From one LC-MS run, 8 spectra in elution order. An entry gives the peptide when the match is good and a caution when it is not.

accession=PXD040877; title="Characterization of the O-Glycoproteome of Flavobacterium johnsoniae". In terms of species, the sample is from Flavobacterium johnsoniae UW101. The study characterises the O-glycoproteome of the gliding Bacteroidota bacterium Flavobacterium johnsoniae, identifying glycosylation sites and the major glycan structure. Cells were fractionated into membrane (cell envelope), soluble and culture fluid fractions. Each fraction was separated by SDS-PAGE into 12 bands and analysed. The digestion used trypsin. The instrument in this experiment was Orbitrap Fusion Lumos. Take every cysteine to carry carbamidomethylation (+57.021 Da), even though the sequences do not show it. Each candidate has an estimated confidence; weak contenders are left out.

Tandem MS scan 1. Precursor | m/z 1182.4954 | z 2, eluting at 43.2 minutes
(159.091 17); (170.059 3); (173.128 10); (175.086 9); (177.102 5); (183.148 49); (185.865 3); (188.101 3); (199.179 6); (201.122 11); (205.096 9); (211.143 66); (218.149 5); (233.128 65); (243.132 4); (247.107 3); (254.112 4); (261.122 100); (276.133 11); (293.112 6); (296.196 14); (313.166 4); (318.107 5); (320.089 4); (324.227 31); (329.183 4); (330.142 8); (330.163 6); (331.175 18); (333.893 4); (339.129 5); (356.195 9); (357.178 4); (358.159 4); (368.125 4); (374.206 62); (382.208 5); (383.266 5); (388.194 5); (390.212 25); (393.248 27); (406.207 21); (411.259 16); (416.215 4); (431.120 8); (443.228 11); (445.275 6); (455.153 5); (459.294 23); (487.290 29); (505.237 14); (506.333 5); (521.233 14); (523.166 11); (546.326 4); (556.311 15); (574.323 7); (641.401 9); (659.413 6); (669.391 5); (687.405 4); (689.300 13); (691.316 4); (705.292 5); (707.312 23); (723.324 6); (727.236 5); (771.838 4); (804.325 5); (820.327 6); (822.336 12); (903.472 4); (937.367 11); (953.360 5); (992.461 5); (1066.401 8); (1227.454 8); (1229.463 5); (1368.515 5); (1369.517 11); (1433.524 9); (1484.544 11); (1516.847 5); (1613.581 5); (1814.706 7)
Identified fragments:
159.091,imm W
173.128,internal-IS-CO
183.148,internal-PI-CO
201.122,internal-IS
211.143,internal-PI
233.128,a2
243.132,internal-IE
261.122,b2
293.112,internal-YE
320.089,internal-DGM[Oxidation]
324.227,internal-PII
330.163,internal-SIE
331.175,y2-H2O
356.195,b3-H2O
358.159,internal-IED
368.125,internal-GM[Oxidation]Y
374.206,b3
388.194,y3-H2O
406.207,y3
411.259,internal-PIIS
459.294,a4
487.290,b4
521.233,y4
523.166,internal-YEDD
546.326,a5
556.311,b5-H2O
574.323,b5
659.413,a6
669.391,b6-H2O
687.405,b6
689.300,y5-H2O
707.312,y5
804.325,y6-H2O
822.336,y6
937.367,y7
1066.401,y8
1229.463,y9
1433.524,y11
First choice: YPIISIEDGM[Oxidation]YEDDWDGW[Oxidation]K
Assignment confidence: low
Not ruled out: YPIISIEDGM[Oxidation]YEDDW[Oxidation]DGWK [very low]

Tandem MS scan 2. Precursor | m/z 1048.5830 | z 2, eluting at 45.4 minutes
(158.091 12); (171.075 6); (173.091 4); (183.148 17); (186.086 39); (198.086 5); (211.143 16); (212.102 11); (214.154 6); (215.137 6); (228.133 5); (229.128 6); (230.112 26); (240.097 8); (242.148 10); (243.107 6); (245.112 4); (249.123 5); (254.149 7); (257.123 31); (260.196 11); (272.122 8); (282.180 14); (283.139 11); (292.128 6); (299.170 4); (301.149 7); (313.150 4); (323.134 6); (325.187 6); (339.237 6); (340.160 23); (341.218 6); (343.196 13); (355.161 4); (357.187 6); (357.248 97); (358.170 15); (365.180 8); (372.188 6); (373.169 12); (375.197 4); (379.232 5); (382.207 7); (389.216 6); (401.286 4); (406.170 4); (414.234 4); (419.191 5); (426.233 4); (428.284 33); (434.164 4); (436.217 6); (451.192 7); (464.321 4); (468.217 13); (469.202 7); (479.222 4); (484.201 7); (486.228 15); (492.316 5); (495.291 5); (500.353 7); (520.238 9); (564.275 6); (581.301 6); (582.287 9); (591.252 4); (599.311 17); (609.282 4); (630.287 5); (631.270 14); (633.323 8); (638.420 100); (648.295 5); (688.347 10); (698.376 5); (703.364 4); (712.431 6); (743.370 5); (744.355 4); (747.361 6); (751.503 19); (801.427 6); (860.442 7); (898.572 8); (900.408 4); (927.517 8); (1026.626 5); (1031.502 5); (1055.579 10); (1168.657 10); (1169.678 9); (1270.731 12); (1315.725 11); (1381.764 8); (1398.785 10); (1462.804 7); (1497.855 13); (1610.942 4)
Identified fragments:
158.091,a2
173.091,internal-AT
183.148,internal-LP-CO
186.086,b2
211.143,internal-LP
212.102,internal-TQ-H2O
214.154,internal-QI-CO
228.133,internal-VQ
229.128,a3
230.112,internal-TQ
240.097,b3-NH3
242.148,internal-QI
245.112,internal-TE[Methyl]
257.123,b3
260.196,y2
272.122,internal-E[Methyl]Q
282.180,internal-PLA
283.139,internal-ATQ-H2O
301.149,internal-ATQ
325.187,internal-TQI-H2O
339.237,y3-H2O
340.160,b4-H2O
341.218,internal-QIV
343.196,internal-TQI
355.161,internal-QTE[Methyl]-H2O
357.248,y3
358.170,b4
372.188,internal-AATQ
373.169,internal-QTE[Methyl]
379.232,internal-PLAP
389.216,internal-QFL
414.234,internal-ATQI
419.191,internal-E[Methyl]QF
428.284,y4
468.217,b5-H2O
469.202,b5-NH3
486.228,b5
492.316,internal-PLAPL
520.238,internal-TE[Methyl]QF
581.301,b6-H2O
582.287,b6-NH3
599.311,b6
638.420,y6
698.376,b7
751.503,y7
898.572,y8
1026.626,y9
1169.678,y10
1270.731,y11
1381.764,y12-NH3
1398.785,y12
1497.855,y13
1610.942,y14
First choice: NAATQIVQTE[Methyl]QFLPLAPLK
Assignment confidence: high
Theoretical neutral mass: 2095.1677 Da; Precursor error: -7.8 ppm

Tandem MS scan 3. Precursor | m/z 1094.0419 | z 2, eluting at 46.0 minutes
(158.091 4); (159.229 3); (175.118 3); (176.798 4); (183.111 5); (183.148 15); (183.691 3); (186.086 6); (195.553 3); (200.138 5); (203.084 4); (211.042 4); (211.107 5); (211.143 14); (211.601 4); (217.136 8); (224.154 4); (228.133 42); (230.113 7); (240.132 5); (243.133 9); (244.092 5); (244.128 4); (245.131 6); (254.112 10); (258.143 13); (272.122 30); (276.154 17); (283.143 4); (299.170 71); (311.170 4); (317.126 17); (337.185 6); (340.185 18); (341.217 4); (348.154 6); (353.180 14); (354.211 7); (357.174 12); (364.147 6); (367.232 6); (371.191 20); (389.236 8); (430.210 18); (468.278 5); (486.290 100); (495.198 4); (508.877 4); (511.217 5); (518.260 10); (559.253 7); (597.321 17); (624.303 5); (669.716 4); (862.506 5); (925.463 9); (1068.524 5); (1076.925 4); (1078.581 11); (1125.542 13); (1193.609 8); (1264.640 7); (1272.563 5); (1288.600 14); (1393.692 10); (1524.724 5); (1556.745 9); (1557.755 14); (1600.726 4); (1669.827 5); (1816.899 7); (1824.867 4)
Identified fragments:
244.128,a2
254.112,b2-H2O
272.122,b2
348.154,internal-EAF
353.180,b3-H2O
364.147,internal-YEA
371.191,b3
518.260,b4
624.303,y11-NH3^2
862.506,y7
1078.581,y9
1193.609,y10
1264.640,y11
1393.692,y12
1556.745,y13
1557.755,y13 M+1
1669.827,y14
1816.899,y15
First choice: [Acetyl]-TQVFLYEADTDRLVEAFK
Assignment confidence: high
Theoretical neutral mass: 2186.0896 Da; Precursor error: -9.3 ppm

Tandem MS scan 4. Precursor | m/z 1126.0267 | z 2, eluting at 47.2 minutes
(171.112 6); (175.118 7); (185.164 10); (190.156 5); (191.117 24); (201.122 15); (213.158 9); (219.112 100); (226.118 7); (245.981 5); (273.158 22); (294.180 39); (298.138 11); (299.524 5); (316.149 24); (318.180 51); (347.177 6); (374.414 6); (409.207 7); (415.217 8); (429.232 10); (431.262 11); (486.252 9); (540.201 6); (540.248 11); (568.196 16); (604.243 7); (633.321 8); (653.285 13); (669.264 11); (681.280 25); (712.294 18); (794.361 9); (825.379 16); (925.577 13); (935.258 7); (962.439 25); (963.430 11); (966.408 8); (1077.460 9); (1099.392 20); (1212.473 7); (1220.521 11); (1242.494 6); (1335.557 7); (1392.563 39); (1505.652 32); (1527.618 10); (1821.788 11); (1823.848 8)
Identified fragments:
171.112,internal-AV
185.164,internal-VL-CO
191.117,a2
201.122,internal-LS
213.158,internal-VL
219.112,b2
294.180,y2
298.138,internal-LSD-H2O
316.149,internal-LSD
318.180,b3
409.207,y3
415.217,internal-VLSD
429.232,internal-LSDI
431.262,b4
540.248,y4
633.321,b6
712.294,y6
825.379,y7
962.439,y8
1077.460,y9
1220.521,y10
1335.557,y11
1392.563,y12
1505.652,y13
First choice: FAVLSDILGDE[Methyl]DHLGDMDFK
Assignment confidence: high
Theoretical neutral mass: 2250.0514 Da; Precursor error: -5.6 ppm

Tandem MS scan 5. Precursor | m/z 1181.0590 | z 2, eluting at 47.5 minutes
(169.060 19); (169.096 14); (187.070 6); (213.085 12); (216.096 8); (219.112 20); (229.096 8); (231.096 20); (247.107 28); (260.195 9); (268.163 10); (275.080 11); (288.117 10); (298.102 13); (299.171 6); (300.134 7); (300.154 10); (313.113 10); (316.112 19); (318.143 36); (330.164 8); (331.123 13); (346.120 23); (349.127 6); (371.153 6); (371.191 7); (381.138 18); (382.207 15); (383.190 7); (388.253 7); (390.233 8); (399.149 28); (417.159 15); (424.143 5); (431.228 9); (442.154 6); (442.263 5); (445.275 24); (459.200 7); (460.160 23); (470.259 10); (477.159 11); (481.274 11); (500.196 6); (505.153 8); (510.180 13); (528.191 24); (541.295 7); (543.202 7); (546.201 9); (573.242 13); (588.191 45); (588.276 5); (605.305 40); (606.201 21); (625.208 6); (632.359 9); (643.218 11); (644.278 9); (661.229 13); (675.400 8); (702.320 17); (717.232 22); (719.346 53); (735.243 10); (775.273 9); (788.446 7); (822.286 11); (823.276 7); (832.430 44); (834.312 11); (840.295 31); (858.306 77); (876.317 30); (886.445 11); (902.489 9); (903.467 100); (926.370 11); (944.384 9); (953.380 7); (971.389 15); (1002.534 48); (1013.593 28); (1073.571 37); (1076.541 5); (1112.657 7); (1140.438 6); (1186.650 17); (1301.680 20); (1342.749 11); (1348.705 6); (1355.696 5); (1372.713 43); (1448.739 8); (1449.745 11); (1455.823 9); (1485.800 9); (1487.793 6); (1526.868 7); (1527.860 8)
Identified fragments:
169.060,b2-H2O
187.070,b2
213.085,internal-ET-H2O
216.096,internal-NT
231.096,internal-ET
260.195,y2
275.080,internal-NC
288.117,a3
298.102,b3-H2O
299.171,internal-ALN
300.154,internal-IAD
313.113,internal-DNT-H2O
316.112,b3
331.123,internal-DNT
346.120,internal-TED
371.191,internal-ADLA
388.253,y3
399.149,b4-H2O
417.159,b4
445.275,y4
459.200,internal-ALNC
460.160,internal-NCGQ
528.191,b5-H2O
546.201,b5
588.276,y5-NH3
605.305,y5
643.218,b6-H2O
661.229,b6
702.320,y6-NH3
719.346,y6
775.273,b7
832.430,y7
858.306,b8-H2O
876.317,b8
886.445,y8-NH3
903.467,y8
971.389,b9-H2O
1002.534,y9
1073.571,y10
1186.650,y11
1301.680,y12
1355.696,y13-NH3
1372.713,y13
1485.800,y14
First choice: [Acetyl]-SGETEDNTIADLAVALNCGQIK
Assignment confidence: high
Theoretical neutral mass: 2360.1166 Da; Precursor error: -5.6 ppm

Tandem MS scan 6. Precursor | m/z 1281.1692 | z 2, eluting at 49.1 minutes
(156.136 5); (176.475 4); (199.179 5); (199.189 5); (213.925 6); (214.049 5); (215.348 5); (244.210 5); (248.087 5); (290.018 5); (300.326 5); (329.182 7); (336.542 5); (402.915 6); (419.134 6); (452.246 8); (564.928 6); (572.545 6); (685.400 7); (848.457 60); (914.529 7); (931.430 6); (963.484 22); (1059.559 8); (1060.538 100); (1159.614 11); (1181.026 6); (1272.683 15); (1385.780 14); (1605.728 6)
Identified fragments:
199.179,a2
452.246,b5-H2O
685.400,y6
848.457,y7
963.484,y8
1060.538,y9
1159.614,y10
1272.683,y11
1385.780,y12
First choice: IIGEGLTYDDVLLVPN[Deamidated]YSNVLPR
Assignment confidence: high
Theoretical neutral mass: 2560.3425 Da; Precursor error: -7.3 ppm

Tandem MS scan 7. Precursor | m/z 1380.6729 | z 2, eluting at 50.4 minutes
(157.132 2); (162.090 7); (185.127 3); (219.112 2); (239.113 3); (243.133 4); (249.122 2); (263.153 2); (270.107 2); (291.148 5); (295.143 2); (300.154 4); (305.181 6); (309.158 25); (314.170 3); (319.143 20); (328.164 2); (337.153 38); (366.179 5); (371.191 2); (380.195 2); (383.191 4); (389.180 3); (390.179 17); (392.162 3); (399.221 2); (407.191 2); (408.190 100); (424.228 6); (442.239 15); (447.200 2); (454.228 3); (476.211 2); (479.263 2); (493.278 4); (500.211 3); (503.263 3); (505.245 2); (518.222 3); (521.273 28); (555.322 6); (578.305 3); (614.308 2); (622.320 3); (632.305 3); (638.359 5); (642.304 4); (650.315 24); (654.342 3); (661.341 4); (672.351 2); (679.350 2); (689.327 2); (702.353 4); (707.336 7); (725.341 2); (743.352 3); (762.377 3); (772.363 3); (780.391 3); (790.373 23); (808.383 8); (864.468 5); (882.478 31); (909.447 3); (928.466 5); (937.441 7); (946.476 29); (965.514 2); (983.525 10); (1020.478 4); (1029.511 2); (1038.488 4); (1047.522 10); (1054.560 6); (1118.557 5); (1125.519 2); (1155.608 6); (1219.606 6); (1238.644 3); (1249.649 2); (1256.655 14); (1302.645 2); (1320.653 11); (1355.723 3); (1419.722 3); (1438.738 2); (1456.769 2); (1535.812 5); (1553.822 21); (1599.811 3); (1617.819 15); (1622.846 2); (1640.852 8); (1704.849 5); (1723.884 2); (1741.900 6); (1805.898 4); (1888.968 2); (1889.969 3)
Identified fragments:
157.132,internal-AL-CO
162.090,a1
185.127,internal-AL
219.112,internal-FA
239.113,internal-HT
243.133,internal-LE
249.122,internal-TF
300.154,internal-LEG
305.181,y3
309.158,a2
314.170,internal-ALE
319.143,b2-H2O
337.153,b2
371.191,internal-ALEG
380.195,a3
390.179,b3-H2O
392.162,internal-PFM[Oxidation]
399.221,internal-PTVT
407.191,internal-GTFT
408.190,b3
424.228,y4-H2O
442.239,y4
493.278,a4
503.263,b4-H2O
505.245,internal-PFM[Oxidation]I
521.273,b4
555.322,y5
622.320,a5
632.305,b5-H2O
638.359,y6-CH4SO
642.304,internal-PFM[Oxidation]IH
650.315,b5
689.327,b6-H2O
702.353,y6
707.336,b6
743.352,internal-PFM[Oxidation]IHT
780.391,a7
790.373,b7-H2O
808.383,b7
882.478,y8-CH4SO
928.466,y8-H2O
937.441,b8-H2O
946.476,y8
983.525,y9-CH4SO
1029.511,y9-H2O
1038.488,b9-H2O
1047.522,y9
1054.560,y10-CH4SO
1118.557,y10
1125.519,b10-H2O
1155.608,y11-CH4SO
1219.606,y11
1256.655,y12-CH4SO
1302.645,y12-H2O
1320.653,y12
1355.723,y13-CH4SO
1419.722,y13
1456.769,y14-CH4SO
1553.822,y15-CH4SO
1599.811,y15-H2O
1617.819,y15
1640.852,y16-CH4SO
1704.849,y16
1741.900,y17-CH4SO
1805.898,y17
1888.968,y18-CH4SO
1889.969,y18-CH4SO M+1
First choice: [Acetyl]-FFALEGTFTSPTVTTATPFM[Oxidation]IHTGK
Assignment confidence: high
Theoretical neutral mass: 2759.3517 Da; Precursor error: -7.4 ppm

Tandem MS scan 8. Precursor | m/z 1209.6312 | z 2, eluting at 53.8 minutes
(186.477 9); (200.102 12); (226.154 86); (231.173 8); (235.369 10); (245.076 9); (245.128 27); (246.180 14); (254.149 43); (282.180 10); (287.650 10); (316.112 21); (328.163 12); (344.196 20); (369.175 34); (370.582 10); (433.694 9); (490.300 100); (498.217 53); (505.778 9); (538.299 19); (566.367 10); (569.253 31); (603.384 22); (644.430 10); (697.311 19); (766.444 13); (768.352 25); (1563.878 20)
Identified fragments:
200.102,internal-AQ
226.154,a2
245.076,internal-DE
245.128,internal-PF
246.180,y2
254.149,b2
282.180,internal-PLA
316.112,internal-DEA
328.163,internal-AQQ
344.196,internal-PFV
369.175,b3
490.300,y4
498.217,b4
538.299,internal-PLAQQ
569.253,b5
603.384,y5
697.311,b6
766.444,y6
768.352,b7
1563.878,y13
First choice: [Delta:H(2)C(2)]-NIDEAQASPLAQQLFYLPFVK
Assignment confidence: high
Theoretical neutral mass: 2417.2631 Da; Precursor error: -6.3 ppm